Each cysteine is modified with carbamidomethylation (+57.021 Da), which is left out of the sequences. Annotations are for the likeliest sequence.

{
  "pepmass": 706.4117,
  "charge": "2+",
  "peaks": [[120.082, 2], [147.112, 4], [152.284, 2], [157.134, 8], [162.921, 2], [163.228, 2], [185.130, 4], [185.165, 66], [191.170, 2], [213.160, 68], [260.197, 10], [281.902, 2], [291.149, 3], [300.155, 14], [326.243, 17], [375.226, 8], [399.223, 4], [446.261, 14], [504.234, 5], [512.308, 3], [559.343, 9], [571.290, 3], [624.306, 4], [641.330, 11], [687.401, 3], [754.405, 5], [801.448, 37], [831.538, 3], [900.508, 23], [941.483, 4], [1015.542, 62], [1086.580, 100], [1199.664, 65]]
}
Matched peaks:
y1: 147.11
internal IA-CO: 157.13
internal IA: 185.13
a2: 185.17
b2: 213.16
y2: 260.20
internal IAD: 300.16
b3: 326.24
y3: 375.23
internal VIAD: 399.22
y4: 446.26
b5: 512.31
y5: 559.34
y6: 687.40
y7: 801.45
y8: 900.51
y9: 1015.54
y10: 1086.58
y11: 1199.66
Sequence: LVIADVNQIADLK, confident
Calculated monoisotopic mass: 1410.8082 Da
Precursor mass error: +0.4 ppm
Intensity explained: 92%
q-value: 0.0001
Residues whose order the peaks leave open: L1-V2

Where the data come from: Organisms in this study: Spodoptera frugiperda and Trichoplusia ni. Experimental condition: strain: High Five; material: cells; extract: tryptic peptides, high pH reversed-phase prefractionated; method: MaxQuant Andromeda peak list, HCD FTMS. The sample was digested using trypsin. These are deconvoluted peaks, so an ion of higher charge, the precursor included, can appear at its 1+ m/z.